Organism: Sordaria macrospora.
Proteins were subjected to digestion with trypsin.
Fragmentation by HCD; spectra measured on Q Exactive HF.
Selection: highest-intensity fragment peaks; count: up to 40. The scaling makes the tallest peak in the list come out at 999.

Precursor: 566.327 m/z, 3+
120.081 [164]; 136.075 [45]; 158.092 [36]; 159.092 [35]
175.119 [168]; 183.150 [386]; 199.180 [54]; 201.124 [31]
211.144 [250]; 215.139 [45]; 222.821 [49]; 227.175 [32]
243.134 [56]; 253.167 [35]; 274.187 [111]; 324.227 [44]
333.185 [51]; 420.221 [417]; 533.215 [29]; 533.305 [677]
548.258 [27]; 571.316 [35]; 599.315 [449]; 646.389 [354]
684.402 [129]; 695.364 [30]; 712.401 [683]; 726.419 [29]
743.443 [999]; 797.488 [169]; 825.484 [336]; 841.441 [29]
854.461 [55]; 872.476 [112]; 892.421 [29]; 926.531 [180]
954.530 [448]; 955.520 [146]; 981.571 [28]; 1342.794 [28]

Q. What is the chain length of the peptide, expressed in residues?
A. 15 amino acid residues.

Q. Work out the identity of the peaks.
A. y1 +R 175.12; y3 +SA 333.19; y4 +S 420.22; y5 +L 533.31; y6 +L 646.39; y7 +P 743.44; b5 599.32; b6 +L 712.40; b7 +L 825.48; b8 +E 954.53; y1-NH3 158.09; b2-NH3 253.17; a6 684.40; a7 797.49; a8 926.53; internal PL-CO 183.15; internal LL-CO 199.18; internal LS 201.12; internal PL 211.14; internal EL-CO 215.14; internal LL 227.18; internal EL 243.13; internal PLL 324.23

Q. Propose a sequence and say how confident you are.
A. LREAELLEPLLSSAR
Estimated confidence: confident, 99%

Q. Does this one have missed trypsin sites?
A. 1 left uncut: after R2.